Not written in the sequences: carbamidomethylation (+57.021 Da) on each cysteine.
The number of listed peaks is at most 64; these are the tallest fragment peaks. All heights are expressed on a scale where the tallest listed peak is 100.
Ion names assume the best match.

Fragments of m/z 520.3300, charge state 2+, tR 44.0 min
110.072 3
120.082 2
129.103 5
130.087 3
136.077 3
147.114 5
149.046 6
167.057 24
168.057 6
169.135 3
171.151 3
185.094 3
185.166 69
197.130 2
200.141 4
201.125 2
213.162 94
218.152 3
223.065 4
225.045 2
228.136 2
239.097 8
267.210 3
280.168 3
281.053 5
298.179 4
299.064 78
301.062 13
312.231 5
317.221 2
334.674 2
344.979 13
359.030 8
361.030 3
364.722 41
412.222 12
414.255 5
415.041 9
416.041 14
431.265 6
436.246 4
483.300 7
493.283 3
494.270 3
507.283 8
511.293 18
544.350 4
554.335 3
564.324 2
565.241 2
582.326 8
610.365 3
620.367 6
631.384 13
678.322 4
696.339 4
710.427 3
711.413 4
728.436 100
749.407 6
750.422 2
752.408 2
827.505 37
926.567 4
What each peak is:
ion	m/z
y1 +K	147.114
y2 +A	218.152
y3 +V	317.221
y4 +N	431.265
y5 +L	544.350
y6 +S	631.384
y7 +P	728.436
y7^2	364.722
y8 +V	827.505
y8^2	414.255
y9 +V	926.567
b2 +IV	213.162
b3 +V	312.231
y1-H2O	129.103
y1-NH3	130.087
y2-H2O	200.141
y2-NH3	201.125
y7-H2O	710.427
y7-NH3	711.413
a2	185.166
VP-CO internal	169.135
PS internal	185.094
VP internal	197.130
LN internal	228.136
PSL-H2O internal	280.168
PSL internal	298.179
PSLN internal	412.222
PSLNV internal	511.293
PSLNVA internal	582.326
Peptide call: IVVPSLNVAK
Match confidence: 0.90
PTMs: none
Elemental formula: C48H86N12O13
Calculated mass: 1038.6437 Da
Precursor error: +1.6 ppm
Share of listed intensity explained: 63%
Backbone bonds with an ion: 9 of 9
Protein: Exocyst complex component 3 (EXOC3, O60645)
Protein positions: 733-742
Species: Homo sapiens
Precursor neutral mass: 1038.645 Da

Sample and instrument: The sample analysed here came from Homo sapiens. Peptide fragmentation: HCD.